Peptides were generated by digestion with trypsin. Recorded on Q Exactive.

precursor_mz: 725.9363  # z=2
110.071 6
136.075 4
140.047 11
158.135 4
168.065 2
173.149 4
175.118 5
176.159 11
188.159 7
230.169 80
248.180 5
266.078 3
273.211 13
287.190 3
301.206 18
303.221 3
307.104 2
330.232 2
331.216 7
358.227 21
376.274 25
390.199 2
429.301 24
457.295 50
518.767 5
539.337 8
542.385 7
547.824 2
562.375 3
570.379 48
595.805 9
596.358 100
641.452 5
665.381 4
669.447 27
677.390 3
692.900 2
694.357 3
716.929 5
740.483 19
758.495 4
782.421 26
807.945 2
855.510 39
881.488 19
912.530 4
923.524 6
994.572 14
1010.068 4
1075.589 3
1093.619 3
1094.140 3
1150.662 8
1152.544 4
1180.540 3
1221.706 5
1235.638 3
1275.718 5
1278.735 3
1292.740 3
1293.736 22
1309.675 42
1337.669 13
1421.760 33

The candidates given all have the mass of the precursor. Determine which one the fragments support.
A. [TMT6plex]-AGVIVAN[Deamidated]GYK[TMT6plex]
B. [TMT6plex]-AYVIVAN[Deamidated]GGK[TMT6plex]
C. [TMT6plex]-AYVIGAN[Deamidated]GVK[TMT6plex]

Option: A; peptide: [TMT6plex]-AGVIVAN[Deamidated]GYK[TMT6plex].

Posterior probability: 0.99
Peak identities: y1+ +K[TMT6plex] 376.274 | y2+ +Y 539.337 | y3+ +G 596.358 | y5+ +AN[Deamidated] 782.421 | y6+ +V 881.488 | y7+ +I 994.572 | y9+ +GV 1150.662 | b1+ +[TMT6plex]-A 301.206 | b2+ +G 358.227 | b3+ +V 457.295 | b4+ +I 570.379 | b5+ +V 669.447 | b6+ +A 740.483 | b7+ +N[Deamidated] 855.510 | b8+ +G 912.530 | b9+ +Y 1075.589 | y4-NH3+ 694.357 | a1+ 273.211 | a2+ 330.232 | a3+ 429.301 | a4+ 542.385 | a5+ 641.452 | prec-H2O++ 716.929 | immonium Y 136.075 | whole tag 230.169